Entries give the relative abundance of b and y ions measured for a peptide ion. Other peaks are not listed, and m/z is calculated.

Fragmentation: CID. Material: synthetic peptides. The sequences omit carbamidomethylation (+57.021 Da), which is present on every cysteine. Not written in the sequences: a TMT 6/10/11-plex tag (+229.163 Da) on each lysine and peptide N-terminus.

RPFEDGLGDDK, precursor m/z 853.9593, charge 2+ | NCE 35
376.28 = 50 "y1"
386.27 = 12 "b1"
437.73 = 2 "b5^2+"
491.30 = 36 "y2"
606.33 = 2 "y3"
608.81 = 4 "b9^2+"
630.39 = 2 "b3"
663.35 = 5 "y4"
666.33 = 12 "b10^2+"
759.44 = 12 "b4"
776.44 = 10 "y5"
833.46 = 100 "y6"
874.46 = 97 "b5"
931.48 = 3 "b6"
948.48 = 9 "y7"
1044.57 = 3 "b7"
1077.53 = 1 "y8"
1101.59 = 2 "b8"
1216.62 = 38 "b9"
1321.65 = 18 "y10"
1331.64 = 43 "b10"

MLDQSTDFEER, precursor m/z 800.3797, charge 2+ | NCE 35
304.16 = 24 "y2"
361.21 = 13 "b1"
398.68 = 1 "y6^2+"
433.20 = 2 "y3"
474.29 = 11 "b2"
563.74 = 3 "y9^2+"
580.27 = 82 "y4"
589.32 = 100 "b3"
695.30 = 3 "y5"
717.38 = 10 "b4"
804.41 = 2 "b5"
883.38 = 7 "y7"
905.46 = 6 "b6"
1011.44 = 54 "y8"
1020.49 = 83 "b7"
1126.46 = 14 "y9"
1167.56 = 8 "b8"
1239.55 = 17 "y10"
1296.60 = 29 "b9"
1425.64 = 15 "b10"

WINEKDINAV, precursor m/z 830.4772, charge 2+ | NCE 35
416.25 = 9 "y4"
529.33 = 6 "b2"
565.34 = 6 "b5^2+"
622.86 = 100 "y9^2+"
643.38 = 3 "b3"
679.40 = 22 "b7^2+"
736.42 = 55 "b8^2+"
772.42 = 62 "b4"
888.54 = 6 "y6"
1017.58 = 2 "y7"
1131.62 = 10 "y8"
1244.70 = 10 "y9"
1357.79 = 1 "b7"

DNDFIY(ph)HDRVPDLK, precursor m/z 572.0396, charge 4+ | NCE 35
188.64 = 2 "y1^2+"
302.70 = 1 "y3^2+"
345.20 = 13 "b1"
351.22 = 10 "y4^2+"
357.88 = 4 "y7^3+"
376.28 = 58 "y1"
400.76 = 9 "y5^2+"
403.57 = 17 "y8^3+"
459.24 = 42 "b2"
478.81 = 45 "y6^2+"
484.58 = 36 "y9^3+"
489.36 = 56 "y2"
495.88 = 38 "b9^3+"
522.27 = 49 "y10^3+"
528.91 = 54 "b10^3+"
536.32 = 58 "y7^2+"
561.26 = 12 "b11^3+"
574.27 = 9 "b3"
599.60 = 28 "b12^3+"
604.39 = 13 "y3"
604.85 = 62 "y8^2+"
607.76 = 7 "b7^2+"
609.64 = 3 "y12^3+"
637.29 = 9 "b13^3+"
647.65 = 12 "y13^3+"
665.27 = 17 "b8^2+"
701.44 = 31 "y4"
721.34 = 44 "b4"
726.37 = 100 "y9^2+"
743.32 = 13 "b9^2+"
782.91 = 15 "y10^2+"
792.86 = 13 "b10^2+"
800.51 = 6 "y5"
834.42 = 19 "b5"
841.38 = 3 "b11^2+"
856.44 = 4 "y11^2+"
898.90 = 2 "b12^2+"
913.96 = 2 "y12^2+"
955.44 = 2 "b13^2+"
956.61 = 1 "y6"
970.98 = 2 "y13^2+"
1077.45 = 4 "b6"

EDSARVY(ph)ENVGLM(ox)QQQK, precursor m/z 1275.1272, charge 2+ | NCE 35
359.21 = 4 "b1"
376.28 = 6 "y1"
474.24 = 55 "b2"
504.33 = 13 "y2"
561.27 = 5 "b3"
588.83 = 3 "y8^2+"
632.39 = 10 "y3"
645.86 = 1 "y9^2+"
687.30 = 5 "b9^2+"
760.45 = 16 "y4"
765.35 = 2 "b11^2+"
788.41 = 18 "b5"
821.89 = 3 "b12^2+"
831.89 = 1 "y11^2+"
881.43 = 2 "y12^2+"
887.48 = 14 "b6"
895.41 = 2 "b13^2+"
907.49 = 17 "y5"
959.48 = 7 "y13^2+"
994.99 = 5 "y14^2+"
1020.57 = 32 "y6"
1038.51 = 100 "y15^2+"
1077.59 = 40 "y7"
1087.49 = 15 "b16^2+"
1096.02 = 13 "y16^2+"
1130.51 = 10 "b7"
1176.66 = 26 "y8"
1259.55 = 27 "b8"
1290.70 = 17 "y9"
1373.59 = 11 "b9"
1419.75 = 7 "y10"
1472.66 = 27 "b10"
1529.68 = 1 "b11"
1642.77 = 16 "b12"
1662.78 = 9 "y11"
1761.84 = 5 "y12"
1789.80 = 6 "b13"
1917.95 = 5 "y13"

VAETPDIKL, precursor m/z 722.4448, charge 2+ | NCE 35
329.24 = 24 "b1"
400.28 = 16 "b2"
489.36 = 22 "y2"
529.32 = 47 "b3"
602.44 = 100 "y3"
630.37 = 39 "b4"
656.90 = 31 "b8^2+"
814.52 = 55 "y5"
842.45 = 81 "b6"
915.57 = 34 "y6"
955.53 = 9 "b7"
1044.61 = 14 "y7"
1115.65 = 41 "y8"

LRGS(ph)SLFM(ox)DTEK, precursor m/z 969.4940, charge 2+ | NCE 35
343.25 = 13 "b1"
376.28 = 61 "y1"
462.25 = 2 "b6^2+"
499.36 = 12 "b2"
505.32 = 13 "y2"
508.25 = 2 "y6^2+"
556.38 = 5 "b3"
606.37 = 100 "y3"
608.31 = 12 "y8^2+"
609.30 = 2 "b8^2+"
666.81 = 6 "b9^2+"
691.81 = 13 "y9^2+"
717.34 = 14 "b10^2+"
720.32 = 9 "y10^2+"
721.39 = 25 "y4"
723.38 = 11 "b4"
781.86 = 55 "b11^2+"
798.37 = 11 "y11^2+"
810.41 = 15 "b5"
868.43 = 25 "y5"
923.49 = 52 "b6"
1015.50 = 13 "y6"
1070.56 = 11 "b7"
1128.58 = 9 "y7"
1215.61 = 28 "y8"
1217.60 = 13 "b8"
1332.62 = 52 "b9"
1382.61 = 4 "y9"
1433.67 = 3 "b10"
1439.63 = 9 "y10"
1562.71 = 19 "b11"
1595.73 = 4 "y11"

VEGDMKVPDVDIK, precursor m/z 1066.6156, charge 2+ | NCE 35
329.24 = 3 "b1"
376.28 = 21 "y1"
458.28 = 6 "b2"
489.36 = 100 "y2"
515.30 = 3 "b3"
559.82 = 8 "b6^2+"
604.39 = 11 "y3"
609.35 = 7 "b7^2+"
630.33 = 49 "b4"
657.88 = 2 "b8^2+"
686.43 = 3 "y8^2+"
703.46 = 64 "y4"
715.39 = 21 "b9^2+"
751.95 = 77 "y9^2+"
761.37 = 4 "b5"
764.93 = 3 "b10^2+"
809.47 = 1 "y10^2+"
818.48 = 6 "y5"
822.44 = 51 "b11^2+"
837.98 = 25 "y11^2+"
878.98 = 10 "b12^2+"
902.50 = 10 "y12^2+"
915.53 = 85 "y6"
1014.60 = 33 "y7"
1118.63 = 53 "b6"
1217.70 = 73 "b7"
1314.75 = 1 "b8"
1371.86 = 6 "y8"
1429.78 = 56 "b9"
1502.90 = 28 "y9"
1528.84 = 10 "b10"
1617.93 = 3 "y10"
1643.87 = 65 "b11"
1674.95 = 9 "y11"
1756.96 = 7 "b12"
1803.99 = 3 "y12"